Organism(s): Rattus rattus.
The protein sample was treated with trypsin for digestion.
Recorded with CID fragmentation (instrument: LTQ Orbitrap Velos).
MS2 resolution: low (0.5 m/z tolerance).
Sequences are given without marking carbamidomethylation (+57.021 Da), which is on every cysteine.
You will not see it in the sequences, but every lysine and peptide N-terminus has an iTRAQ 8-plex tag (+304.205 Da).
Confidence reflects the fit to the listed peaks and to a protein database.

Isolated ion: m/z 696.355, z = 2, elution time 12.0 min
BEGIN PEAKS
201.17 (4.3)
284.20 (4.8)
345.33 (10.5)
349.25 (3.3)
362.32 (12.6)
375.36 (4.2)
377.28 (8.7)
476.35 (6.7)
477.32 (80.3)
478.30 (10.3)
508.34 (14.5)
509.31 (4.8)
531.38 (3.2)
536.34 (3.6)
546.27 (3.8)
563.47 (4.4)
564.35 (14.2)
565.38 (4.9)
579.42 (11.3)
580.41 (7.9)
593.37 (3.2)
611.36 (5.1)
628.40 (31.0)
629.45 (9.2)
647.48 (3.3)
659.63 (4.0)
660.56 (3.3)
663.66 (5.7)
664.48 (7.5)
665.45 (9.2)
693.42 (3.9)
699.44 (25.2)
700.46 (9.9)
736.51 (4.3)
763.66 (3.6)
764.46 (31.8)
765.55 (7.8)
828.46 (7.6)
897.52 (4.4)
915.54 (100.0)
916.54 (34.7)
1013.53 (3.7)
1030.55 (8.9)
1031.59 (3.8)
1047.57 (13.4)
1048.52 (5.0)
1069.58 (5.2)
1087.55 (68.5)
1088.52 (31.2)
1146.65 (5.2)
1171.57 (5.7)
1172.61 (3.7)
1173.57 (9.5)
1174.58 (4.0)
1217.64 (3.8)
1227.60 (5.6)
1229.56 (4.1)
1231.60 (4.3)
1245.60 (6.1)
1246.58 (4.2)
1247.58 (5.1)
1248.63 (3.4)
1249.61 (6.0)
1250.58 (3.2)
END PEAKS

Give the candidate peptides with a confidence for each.
GDSEAPGEVAR
Reliability: firm, 99%

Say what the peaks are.
345.33 → y3
362.32 → b1
477.32 → b2
478.30 → b2 isotope
531.38 → y5
536.34 → a3
546.27 → b3-H2O
564.35 → b3
565.38 → b3 isotope
611.36 → y6-NH3
628.40 → y6
629.45 → y6 isotope
665.45 → a4
693.42 → b4
699.44 → y7
700.46 → y7 isotope
736.51 → a5
764.46 → b5
765.55 → b5 isotope
828.46 → y8
897.52 → y9-H2O
915.54 → y9
916.54 → y9 isotope
1013.53 → y10-NH3
1030.55 → y10
1031.59 → y10 isotope
1047.57 → b8
1048.52 → b8 isotope
1146.65 → b9
1217.64 → b10

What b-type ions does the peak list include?
b1, b2, b3, b4, b5, b8, b9 and b10.

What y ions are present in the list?
y3, y5, y6, y7, y8, y9 and y10.

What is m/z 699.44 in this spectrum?
At m/z 699.44 the ion is y7, which denotes the last 7 residues (APGEVAR), charge 1+.